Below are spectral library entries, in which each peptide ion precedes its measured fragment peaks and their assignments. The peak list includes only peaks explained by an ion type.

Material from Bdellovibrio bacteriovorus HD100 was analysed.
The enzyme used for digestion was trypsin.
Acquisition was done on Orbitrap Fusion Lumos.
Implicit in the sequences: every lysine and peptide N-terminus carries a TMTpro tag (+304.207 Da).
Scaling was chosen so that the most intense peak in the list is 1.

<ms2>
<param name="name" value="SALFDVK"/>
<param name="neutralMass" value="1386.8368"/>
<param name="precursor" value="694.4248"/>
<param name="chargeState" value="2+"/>
<mz>305.215 392.247 451.319 463.285 548.371 550.388 576.367 665.420 723.435 812.486 838.459 925.562 937.531</mz>
<RelativeIntensity>0.29 0.18 1.00 0.25 0.10 0.32 0.24 0.17 0.14 0.20 0.55 0.08 0.18</RelativeIntensity>
<annotation>"intact tag" "b1+" "y1+" "b2+" "a3+" "y2+" "b3+" "y3+" "b4+" "y4+" "b5+" "y5+" "b6+"</annotation>
</ms2>
Assignment confidence: 0.99